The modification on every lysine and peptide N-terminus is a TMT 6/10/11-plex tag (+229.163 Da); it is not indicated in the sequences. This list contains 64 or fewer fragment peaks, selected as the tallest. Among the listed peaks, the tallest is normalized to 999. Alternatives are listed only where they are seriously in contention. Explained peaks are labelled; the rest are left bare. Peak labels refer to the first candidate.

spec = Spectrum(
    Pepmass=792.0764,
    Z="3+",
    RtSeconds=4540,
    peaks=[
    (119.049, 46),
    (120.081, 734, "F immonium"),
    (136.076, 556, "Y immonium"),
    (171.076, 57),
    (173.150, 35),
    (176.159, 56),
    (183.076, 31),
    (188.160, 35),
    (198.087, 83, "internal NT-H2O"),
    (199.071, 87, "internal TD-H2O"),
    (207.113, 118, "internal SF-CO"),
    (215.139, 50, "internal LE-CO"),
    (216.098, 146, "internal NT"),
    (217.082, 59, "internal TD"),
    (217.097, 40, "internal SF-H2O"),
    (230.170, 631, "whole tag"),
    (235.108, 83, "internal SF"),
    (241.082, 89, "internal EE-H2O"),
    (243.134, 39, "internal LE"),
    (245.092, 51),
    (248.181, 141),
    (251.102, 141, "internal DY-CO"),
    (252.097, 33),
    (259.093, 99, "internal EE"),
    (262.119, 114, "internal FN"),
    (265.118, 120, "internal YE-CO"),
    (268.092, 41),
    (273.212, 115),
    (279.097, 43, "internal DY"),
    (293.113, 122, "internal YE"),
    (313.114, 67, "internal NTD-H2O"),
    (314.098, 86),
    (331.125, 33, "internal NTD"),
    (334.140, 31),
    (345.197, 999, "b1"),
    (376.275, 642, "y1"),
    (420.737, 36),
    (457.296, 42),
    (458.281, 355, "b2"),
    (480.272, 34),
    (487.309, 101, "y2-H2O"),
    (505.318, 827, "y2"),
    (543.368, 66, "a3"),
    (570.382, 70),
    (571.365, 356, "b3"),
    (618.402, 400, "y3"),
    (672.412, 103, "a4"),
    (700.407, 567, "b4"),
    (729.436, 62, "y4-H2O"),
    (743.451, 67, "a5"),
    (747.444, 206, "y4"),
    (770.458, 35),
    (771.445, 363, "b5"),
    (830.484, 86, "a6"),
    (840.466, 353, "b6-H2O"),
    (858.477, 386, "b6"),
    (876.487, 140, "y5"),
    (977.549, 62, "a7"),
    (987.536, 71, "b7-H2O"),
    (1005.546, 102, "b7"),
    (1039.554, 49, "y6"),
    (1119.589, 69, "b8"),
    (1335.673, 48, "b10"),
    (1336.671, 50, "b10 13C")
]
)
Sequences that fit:
  N(deam)ILEASFNTDYEEIEK: 99%
Calculated mass: 2373.1993 Da
Mass error: +3.4 ppm
Intensity explained: 91%
Bond coverage: 14 of 15
Precursor neutral mass: 2373.207 Da

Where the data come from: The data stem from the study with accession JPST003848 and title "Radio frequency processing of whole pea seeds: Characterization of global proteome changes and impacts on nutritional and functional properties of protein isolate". Source species: Lathyrus oleraceus subsp. oleraceus. Peptides were produced with trypsin as the protease. Setup: Q Exactive, HCD.